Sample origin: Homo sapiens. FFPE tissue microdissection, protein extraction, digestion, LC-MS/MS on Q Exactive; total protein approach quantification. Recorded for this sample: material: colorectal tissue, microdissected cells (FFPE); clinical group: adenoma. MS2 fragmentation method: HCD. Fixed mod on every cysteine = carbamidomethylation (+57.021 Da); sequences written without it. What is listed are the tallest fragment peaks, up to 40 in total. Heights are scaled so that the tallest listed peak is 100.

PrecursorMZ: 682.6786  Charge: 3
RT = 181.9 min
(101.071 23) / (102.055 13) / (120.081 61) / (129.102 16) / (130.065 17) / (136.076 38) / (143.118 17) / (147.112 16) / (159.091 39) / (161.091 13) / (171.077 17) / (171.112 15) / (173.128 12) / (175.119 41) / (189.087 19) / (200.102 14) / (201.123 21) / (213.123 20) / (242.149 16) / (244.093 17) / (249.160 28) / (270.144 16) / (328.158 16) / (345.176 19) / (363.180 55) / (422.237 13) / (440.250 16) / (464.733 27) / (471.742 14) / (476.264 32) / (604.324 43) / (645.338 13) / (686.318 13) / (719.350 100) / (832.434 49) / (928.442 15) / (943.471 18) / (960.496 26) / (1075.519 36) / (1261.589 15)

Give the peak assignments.
175.119 = y1 +R | 363.180 = y3 +GM | 476.264 = y4 +L | 604.324 = y5 +Q | 719.350 = y6 +D | 832.434 = y7 +L | 960.496 = y8 +Q | 1075.519 = y9 +D | 1261.589 = y10 +W | 189.087 = b2 +ST | 345.176 = b4 +VG | 943.471 = y8-NH3 | 471.742 = y8-H2O 2+ | 171.077 = b2-H2O | 270.144 = b3-H2O | 440.250 = b5-H2O | 161.091 = a2 | 143.118 = int(GL-CO) | 171.112 = int(GL) | 173.128 = int(TV-CO) | 200.102 = int(AQ) | 201.123 = int(TV) | 242.149 = int(QL) | 244.093 = int(DQ) | 101.071 = imm(Q) | 159.091 = imm(W)

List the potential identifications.
#1 STVGLAQQWDQLDQLGMR (fairly high, 90%)

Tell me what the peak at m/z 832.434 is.
Ion y7 is the peak at m/z 832.434: the last 7 residues (LDQLGMR), charge 1+.

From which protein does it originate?
Spectrin alpha chain, non-erythrocytic 1 (SPTAN1, Q13813), residues 2286 to 2303.